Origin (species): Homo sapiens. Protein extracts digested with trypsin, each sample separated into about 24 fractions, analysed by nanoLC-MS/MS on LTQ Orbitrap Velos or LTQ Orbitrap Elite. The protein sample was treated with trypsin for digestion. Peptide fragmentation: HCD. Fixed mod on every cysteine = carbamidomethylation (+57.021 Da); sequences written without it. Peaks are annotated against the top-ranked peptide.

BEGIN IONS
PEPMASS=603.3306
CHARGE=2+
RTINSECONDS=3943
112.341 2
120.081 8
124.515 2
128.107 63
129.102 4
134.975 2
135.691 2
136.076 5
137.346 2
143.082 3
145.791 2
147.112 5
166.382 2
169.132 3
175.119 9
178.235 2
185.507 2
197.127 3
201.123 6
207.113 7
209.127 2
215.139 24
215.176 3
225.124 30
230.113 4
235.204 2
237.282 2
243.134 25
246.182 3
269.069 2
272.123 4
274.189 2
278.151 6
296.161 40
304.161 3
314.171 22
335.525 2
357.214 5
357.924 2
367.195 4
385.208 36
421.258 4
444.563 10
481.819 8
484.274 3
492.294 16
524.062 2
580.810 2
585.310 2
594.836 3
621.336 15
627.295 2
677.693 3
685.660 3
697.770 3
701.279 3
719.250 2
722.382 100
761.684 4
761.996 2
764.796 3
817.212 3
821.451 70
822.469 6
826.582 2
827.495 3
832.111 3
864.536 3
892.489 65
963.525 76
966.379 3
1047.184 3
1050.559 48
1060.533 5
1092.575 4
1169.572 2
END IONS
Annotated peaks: {"y1": 175.119, "y2": 274.189, "y3": 421.258, "y4": 492.294, "y5": 621.336, "y6": 722.382, "y7": 821.451, "y8": 892.489, "y9": 963.525, "y10": 1050.559, "b2": 243.134, "b3": 314.171, "b4": 385.208, "b5": 484.274, "b2-H2O": 225.124, "b3-H2O": 296.161, "b4-H2O": 367.195, "a1": 128.107, "a2": 215.139, "a4": 357.214, "AA internal": 143.082, "VT internal": 201.123, "SAA internal": 230.113, "imm(F)": 120.081}
Putative peptide: [+42.0106]-LSAAVTEAFVR [firm]
Chemical formula: C54H88N14O17
Monoisotopic mass: 1204.6452 Da
Mass error: +1.2 ppm
Intensity explained: 80%
Bond coverage: 10 of 10
From protein: Valine--tRNA ligase (VARS1, P26640)
Location: 451-461
Species: Homo sapiens
Observed mass: 1204.647 Da
Order not shown by the fragments: none